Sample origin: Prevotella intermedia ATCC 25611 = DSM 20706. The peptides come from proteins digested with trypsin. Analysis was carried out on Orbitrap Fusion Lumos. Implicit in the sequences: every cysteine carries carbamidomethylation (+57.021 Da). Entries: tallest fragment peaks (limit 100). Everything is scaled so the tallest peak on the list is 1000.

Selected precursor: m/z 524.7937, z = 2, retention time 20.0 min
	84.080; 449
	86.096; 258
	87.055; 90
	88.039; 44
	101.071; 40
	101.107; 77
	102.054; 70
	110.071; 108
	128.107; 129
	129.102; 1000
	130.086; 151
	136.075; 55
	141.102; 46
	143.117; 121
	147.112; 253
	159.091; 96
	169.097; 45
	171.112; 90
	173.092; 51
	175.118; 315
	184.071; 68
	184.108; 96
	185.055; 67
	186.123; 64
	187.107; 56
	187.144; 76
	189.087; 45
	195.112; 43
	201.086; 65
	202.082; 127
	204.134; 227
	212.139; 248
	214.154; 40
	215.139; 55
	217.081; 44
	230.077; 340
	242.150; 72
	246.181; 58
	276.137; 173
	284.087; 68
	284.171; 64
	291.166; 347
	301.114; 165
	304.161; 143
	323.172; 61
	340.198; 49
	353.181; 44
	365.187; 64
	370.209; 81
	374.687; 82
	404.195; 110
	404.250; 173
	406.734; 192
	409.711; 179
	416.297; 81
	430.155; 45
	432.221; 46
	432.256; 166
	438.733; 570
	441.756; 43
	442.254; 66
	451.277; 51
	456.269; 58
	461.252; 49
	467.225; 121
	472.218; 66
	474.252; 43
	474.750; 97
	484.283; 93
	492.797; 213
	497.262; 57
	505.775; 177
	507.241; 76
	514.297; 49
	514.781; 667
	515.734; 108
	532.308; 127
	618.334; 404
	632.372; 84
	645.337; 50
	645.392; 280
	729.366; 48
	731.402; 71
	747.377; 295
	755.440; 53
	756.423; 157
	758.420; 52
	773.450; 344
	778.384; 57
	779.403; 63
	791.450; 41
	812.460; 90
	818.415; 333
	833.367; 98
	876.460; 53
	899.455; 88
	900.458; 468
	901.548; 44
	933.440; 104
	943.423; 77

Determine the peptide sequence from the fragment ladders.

For precursor m/z 524.7937 and charge 2+: neutral mass 1047.573 Da.

y series from the C-terminal end, starting value H2O + H+ (19.018):
y1 147.112: +128.094 = K
y2 204.134: +57.022 = G
y3 291.166: +87.032 = S
y4 404.250: +113.084 = L/I
y5 532.308: +128.058 = Q
y6 645.392: +113.084 = L/I
y7 773.450: +128.058 = Q
y8 901.548: +128.098 = K
What remains between the final y ion and the whole peptide (MH+)? 147.03 = M(+15.99)

With a proton (1.007) as the starting point, the b ladder from the N-terminus reads:
b2 276.137: +275.130 = a gap that may be F + Q, or K + M(+15.99) (this step gives no order)
b3 404.195: +128.058 = Q
b5 645.337: +241.142 = a gap that may be L/I + Q (this step gives no order)
b6 758.420: +113.083 = L/I
Beyond the last b ion, up to the whole peptide (MH+, less water): 272.15 = unidentified residues

Sequence matched: M[Oxidation]KQIQISGK (theoretical mass 1047.575 Da). Caveat: nothing in these steps tells L from I.

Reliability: very high
Annotation: imm(K-17) 84.080; imm(L/I) 86.096; imm(Q) 101.071; imm(K) 101.107; y1-18 129.102; y1-17 130.086; y1 147.112; y2-18 186.123; y2-17 187.107; y2 204.134; b2-64 212.139; b2 276.137; y3 291.166; b5^2 323.172; b3-64 340.198; int. QIQ 370.209; b3 404.195; y4 404.250; y8^2 451.277; prec-64^2 492.797; y5-18 514.297; y5 532.308; b5 645.337; y6 645.392; y7-18 755.440; y7-17 756.423; b6 758.420; y7 773.450; y8 901.548